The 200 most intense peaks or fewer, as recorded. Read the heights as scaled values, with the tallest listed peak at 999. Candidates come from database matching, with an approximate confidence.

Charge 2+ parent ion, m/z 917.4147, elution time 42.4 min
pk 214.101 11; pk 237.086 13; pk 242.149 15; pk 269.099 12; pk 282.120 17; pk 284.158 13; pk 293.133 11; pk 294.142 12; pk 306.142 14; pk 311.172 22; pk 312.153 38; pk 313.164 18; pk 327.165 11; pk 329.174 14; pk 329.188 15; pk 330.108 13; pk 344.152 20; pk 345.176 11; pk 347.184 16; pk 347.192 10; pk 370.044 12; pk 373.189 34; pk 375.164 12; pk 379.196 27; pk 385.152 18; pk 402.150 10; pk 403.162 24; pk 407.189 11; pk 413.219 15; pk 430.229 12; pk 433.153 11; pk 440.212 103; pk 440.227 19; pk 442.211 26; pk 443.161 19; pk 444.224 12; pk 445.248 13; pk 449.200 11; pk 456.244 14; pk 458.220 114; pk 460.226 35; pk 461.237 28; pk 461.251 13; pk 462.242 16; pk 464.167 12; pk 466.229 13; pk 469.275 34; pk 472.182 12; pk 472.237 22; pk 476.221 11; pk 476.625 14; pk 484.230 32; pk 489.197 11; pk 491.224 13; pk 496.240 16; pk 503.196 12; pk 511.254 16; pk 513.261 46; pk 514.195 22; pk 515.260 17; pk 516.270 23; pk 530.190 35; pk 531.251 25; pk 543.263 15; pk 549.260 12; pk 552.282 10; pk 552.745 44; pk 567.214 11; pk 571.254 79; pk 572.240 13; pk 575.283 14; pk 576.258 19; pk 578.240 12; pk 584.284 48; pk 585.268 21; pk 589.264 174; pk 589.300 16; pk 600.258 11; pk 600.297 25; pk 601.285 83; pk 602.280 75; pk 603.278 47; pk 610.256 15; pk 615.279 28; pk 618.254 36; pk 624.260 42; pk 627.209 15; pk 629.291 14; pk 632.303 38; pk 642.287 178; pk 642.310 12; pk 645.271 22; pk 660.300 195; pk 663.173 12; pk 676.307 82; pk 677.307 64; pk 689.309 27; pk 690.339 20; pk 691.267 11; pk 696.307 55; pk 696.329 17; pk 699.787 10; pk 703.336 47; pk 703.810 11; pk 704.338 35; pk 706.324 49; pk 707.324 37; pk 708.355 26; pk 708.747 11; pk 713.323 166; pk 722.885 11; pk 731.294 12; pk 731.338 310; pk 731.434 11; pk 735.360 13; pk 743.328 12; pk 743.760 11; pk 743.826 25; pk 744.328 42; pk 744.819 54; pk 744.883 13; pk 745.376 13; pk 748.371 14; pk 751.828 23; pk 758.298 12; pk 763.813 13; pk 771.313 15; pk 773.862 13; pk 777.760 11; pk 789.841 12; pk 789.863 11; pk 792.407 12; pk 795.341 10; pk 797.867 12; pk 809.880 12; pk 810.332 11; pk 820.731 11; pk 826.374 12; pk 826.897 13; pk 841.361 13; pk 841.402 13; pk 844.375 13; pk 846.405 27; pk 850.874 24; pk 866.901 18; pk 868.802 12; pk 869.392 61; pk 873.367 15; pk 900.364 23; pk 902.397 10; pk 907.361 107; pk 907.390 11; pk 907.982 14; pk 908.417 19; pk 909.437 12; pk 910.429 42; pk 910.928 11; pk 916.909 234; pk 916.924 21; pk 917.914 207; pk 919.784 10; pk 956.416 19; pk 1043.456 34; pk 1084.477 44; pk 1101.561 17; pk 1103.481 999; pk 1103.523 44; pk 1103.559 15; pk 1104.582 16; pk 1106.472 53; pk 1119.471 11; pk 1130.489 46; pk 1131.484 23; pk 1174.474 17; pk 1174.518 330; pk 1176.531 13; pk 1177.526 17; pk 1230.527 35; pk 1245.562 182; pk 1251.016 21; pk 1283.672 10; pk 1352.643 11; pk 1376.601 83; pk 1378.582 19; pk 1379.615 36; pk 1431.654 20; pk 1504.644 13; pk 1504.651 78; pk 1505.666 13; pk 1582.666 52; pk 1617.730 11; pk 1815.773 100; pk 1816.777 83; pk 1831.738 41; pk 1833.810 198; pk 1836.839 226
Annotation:
ion	m/z
y4	461.237
y5	576.258
y8	907.361
y10	1103.481
y11	1174.518
y12	1245.562
y13	1376.601
y14	1504.651
y15	1617.730
b4	458.220
b5	589.264
b6	660.300
b7	731.338
y14-H2O 2+	743.826
y14-NH3 2+	744.328
y16-NH3 2+	844.375
b3-H2O	312.153
b4-H2O	440.212
b5-H2O	571.254
b5-NH3	572.240
b6-H2O	642.287
b7-H2O	713.323
b9-H2O	909.437
b9-NH3	910.429
a4	430.229
a6	632.303
parent-H2O 2+	908.417
parent	1833.810
internal LQ	242.149
internal LQM	373.189
internal LQMA	444.224
y4 isotope	462.242
y14 isotope	1505.666
Peptide candidates:
#1 ESLQMAAPVDDTDQEGK (almost certain)
Molecular formula: C74H120N20O32S; Intensity explained: 47%; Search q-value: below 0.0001; Neutral mass: 1832.815 Da; Order taken from the database: E1-S2, P8-V9, D10-T12, Q14-K17

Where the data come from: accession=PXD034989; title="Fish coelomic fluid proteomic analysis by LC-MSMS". The digestion used trypsin. The mass spectrometer was timsTOF Pro.